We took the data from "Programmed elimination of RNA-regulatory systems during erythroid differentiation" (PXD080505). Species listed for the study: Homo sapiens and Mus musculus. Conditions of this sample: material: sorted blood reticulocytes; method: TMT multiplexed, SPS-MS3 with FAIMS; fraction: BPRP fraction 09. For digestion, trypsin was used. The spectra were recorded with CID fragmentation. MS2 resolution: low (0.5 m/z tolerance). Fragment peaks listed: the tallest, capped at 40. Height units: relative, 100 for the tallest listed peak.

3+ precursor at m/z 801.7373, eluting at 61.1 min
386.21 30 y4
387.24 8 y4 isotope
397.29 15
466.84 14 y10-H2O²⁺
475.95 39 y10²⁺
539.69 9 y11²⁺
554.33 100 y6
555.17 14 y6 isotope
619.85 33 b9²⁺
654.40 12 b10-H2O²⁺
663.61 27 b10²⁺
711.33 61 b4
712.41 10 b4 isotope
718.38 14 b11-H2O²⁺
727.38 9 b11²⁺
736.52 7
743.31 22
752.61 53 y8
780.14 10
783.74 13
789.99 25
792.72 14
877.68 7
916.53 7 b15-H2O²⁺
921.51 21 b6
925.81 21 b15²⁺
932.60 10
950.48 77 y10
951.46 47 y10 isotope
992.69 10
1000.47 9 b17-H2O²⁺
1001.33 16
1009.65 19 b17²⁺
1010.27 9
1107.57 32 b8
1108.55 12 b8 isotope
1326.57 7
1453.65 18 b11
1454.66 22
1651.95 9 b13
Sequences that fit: {"(tmt)-NFGYPLGEMSQPTPTPAPGGR": "strong"}
Formula: C104[13C]4H164N27[15N]O32S
Theoretical neutral mass: 2402.1892 Da
Mass error: +0.4 ppm
Matched intensity: 79%
Bonds covered: 9 of 20
From protein: TGF-beta-activated kinase 1 and MAP3K7-binding protein 1 (Tab1, Q8CF89)
Residues: 364-384
Organism: Mus musculus
Precursor neutral mass: 2402.190 Da
Stretches of unproven order: N1-Y4, P5-L6, G7-E8, P12-T13, P14-T15, P16-A17, P18-R21